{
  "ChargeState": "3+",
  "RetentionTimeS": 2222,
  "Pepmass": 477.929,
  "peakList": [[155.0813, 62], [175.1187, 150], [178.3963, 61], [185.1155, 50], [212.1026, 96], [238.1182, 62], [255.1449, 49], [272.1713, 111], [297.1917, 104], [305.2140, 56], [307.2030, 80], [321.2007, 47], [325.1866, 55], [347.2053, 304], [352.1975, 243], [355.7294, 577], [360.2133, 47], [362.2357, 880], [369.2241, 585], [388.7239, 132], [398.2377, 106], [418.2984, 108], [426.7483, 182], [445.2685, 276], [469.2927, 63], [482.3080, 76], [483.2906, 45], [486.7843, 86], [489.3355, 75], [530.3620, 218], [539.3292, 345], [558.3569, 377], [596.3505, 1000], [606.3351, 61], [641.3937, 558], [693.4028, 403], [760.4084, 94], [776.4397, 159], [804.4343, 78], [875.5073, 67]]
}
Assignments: 175.1187 (y(1) +R), 272.1713 (y(2) +P), 369.2241 (y(3) +P), 185.1155 (y(3) 2+), 482.3080 (y(4) +L), 539.3292 (y(5) +G), 596.3505 (y(6) +G), 693.4028 (y(7) +P), 347.2053 (y(7) 2+), 362.2357 (b(1) +[+304.2071]-G), 558.3569 (b(3) +PV), 255.1449 (y(2)-NH3), 352.1975 (y(3)-NH3), 776.4397 (y(8)-H3PO4), 388.7239 (y(8)-H3PO4 2+), 875.5073 (y(9)-H3PO4), 486.7843 (y(10)-H3PO4 2+), 641.3937 (b(4)-H3PO4), 530.3620 (a(3)), 445.2685 (precursor-H3PO4 3+), 155.0813 (int. PG), 212.1026 (int. PGG), 325.1866 (int. PGGL), 305.2140 (whole tag)
Best match: [+304.2071]-GPVT[+79.9663]PGGLPPR, 99%
PTMs: a TMTpro tag on the N-terminus and phosphorylation on T4; Elemental formula: C55[13C]7H104N15[15N]2O19P; Monoisotopic mass: 1430.7608 Da; Matched intensity: 78%; Bonds covered: 9 of 10; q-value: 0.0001; Source protein: Cleavage stimulation factor subunit 2 tau variant (CSTF2T, Q9H0L4); Species: Homo sapiens; Precursor neutral mass: 1430.765 Da; Residues whose order the peaks leave open: P2-V3

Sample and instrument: Organism(s): Homo sapiens. Sample details: extract: phosphopeptide enrichment (Fe-NTA). Protease: trypsin. Fragmentation: HCD; instrument: Orbitrap Fusion Lumos.